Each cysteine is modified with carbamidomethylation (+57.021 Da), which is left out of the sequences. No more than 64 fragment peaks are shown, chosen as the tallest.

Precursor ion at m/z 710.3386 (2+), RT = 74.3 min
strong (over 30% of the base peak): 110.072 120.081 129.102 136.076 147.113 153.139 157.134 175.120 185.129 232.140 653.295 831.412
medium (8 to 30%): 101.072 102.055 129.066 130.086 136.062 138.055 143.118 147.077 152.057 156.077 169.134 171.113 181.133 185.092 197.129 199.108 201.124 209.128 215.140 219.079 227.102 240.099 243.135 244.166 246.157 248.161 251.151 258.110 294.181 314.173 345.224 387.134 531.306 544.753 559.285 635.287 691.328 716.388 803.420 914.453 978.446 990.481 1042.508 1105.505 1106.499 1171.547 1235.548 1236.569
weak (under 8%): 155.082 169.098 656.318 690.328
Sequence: AIEQM(ox)N(deam)GQWLGR (confident)
Modifications: oxidation on M5 and deamidation on N6; Chemical formula: C60H94N18O20S; Monoisotopic mass: 1418.6612 Da; Precursor error: +1.0 ppm; From protein: Cytotoxic granule-associated RNA binding protein tiar-1 (tiar-1, Q95QV8); Neutral mass: 1418.663 Da
What each peak is: 157.134 (a2), 232.140 (y2), 185.129 (b2), 831.412 (y7), 175.120 (y1), 716.388 (y6), 345.224 (y3), 102.055 (E immonium), 914.453 (y8-64), 531.306 (y4), 978.446 (y8), 101.072 (Q immonium), 1106.499 (y9), 1042.508 (y9-64), 1171.547 (y10-64), 1235.548 (y10), 314.173 (b3)

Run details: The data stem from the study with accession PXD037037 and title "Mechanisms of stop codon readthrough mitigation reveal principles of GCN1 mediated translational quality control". Species listed for the study: Caenorhabditis elegans and Homo sapiens. Digestion: trypsin. Instrument used: Q Exactive HF. Fragmentation used: HCD.